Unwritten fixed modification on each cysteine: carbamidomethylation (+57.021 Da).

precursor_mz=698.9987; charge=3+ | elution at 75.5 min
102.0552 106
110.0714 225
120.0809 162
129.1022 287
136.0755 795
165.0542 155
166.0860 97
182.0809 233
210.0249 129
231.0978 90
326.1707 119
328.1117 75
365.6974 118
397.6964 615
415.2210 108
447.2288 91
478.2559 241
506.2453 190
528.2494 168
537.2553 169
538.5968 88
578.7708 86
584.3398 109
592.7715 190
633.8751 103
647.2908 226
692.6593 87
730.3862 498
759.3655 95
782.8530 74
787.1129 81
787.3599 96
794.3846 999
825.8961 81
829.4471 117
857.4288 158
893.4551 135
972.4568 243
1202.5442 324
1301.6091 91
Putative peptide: ACTRGTPLDTEVPM(ox)ERVF, fairly high
Molecular formula: C88H143N25O30S2
Monoisotopic mass: 2093.9874 Da
Precursor mass error: -6.3 ppm
Explained intensity: 57%
Cleavages seen: 7 of 17
Protein match: Pyruvate carboxylase, mitochondrial (PC, P11498)
Protein's organism: Homo sapiens
Labelled peaks: y1+ at 166.0860; y6+ at 794.3846; y6++ at 397.6964; y7+ at 893.4551; y7++ at 447.2288; b6+ at 647.2908; b8+ at 857.4288; b9+ at 972.4568; b10++ at 537.2553; b11+ at 1202.5442; b12+ at 1301.6091; y6-CH4SO+ at 730.3862; y6-CH4SO++ at 365.6974; b10-H2O++ at 528.2494; b11-H2O++ at 592.7715; int TE at 231.0978; int PLD at 326.1707; immonium E at 102.0552; immonium F at 120.0809

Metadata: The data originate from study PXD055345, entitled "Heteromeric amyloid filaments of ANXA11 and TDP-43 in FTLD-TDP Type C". Biological source: Homo sapiens. Recorded for this sample: material: prefrontal cortex, sarkosyl-insoluble filament extract; clinical group: FTLD-TDP type C; extract: sarkosyl-insoluble, chymotrypsin digest; fraction: 4. Digestion protease: chymotrypsin. Peptides were fragmented with HCD and the spectra were recorded on Q Exactive Plus.